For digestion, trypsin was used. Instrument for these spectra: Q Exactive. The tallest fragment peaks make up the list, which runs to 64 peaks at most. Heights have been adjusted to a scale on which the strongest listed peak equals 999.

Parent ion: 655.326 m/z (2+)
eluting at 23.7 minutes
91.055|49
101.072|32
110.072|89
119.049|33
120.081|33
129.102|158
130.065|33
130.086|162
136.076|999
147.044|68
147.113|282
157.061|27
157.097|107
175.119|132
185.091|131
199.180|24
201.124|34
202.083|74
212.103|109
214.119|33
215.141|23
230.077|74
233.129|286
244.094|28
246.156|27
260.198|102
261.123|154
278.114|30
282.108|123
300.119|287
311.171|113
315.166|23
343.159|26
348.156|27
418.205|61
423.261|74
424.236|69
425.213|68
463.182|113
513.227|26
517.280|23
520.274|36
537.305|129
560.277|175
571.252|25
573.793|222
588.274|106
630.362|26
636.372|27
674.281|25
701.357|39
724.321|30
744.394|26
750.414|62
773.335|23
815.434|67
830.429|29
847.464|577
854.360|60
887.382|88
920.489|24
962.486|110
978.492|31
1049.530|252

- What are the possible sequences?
  YPSDPNVNYIK
Reliability: 0.99

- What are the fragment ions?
  129.102 y1-H2O, 130.086 y1-NH3, 136.076 Imm-Y, 147.113 y1, 157.097 internal PS-CO, 185.091 internal PS, 212.103 internal PN, 214.119 internal NV, 233.129 a2, 260.198 y2, 261.123 b2, 278.114 internal NY, 282.108 internal PSD-H2O, 300.119 internal PSD, 311.171 internal PNV, 348.156 b3, 423.261 y3, 424.236 y7++, 425.213 internal PNVN, 463.182 b4, 520.274 y4-NH3, 537.305 y4, 573.793 y10++, 588.274 internal PNVNY, 636.372 y5, 674.281 b6, 701.357 internal PNVNYI, 750.414 y6, 773.335 b7, 830.429 y7-NH3, 847.464 y7, 887.382 b8, 962.486 y8, 1049.530 y9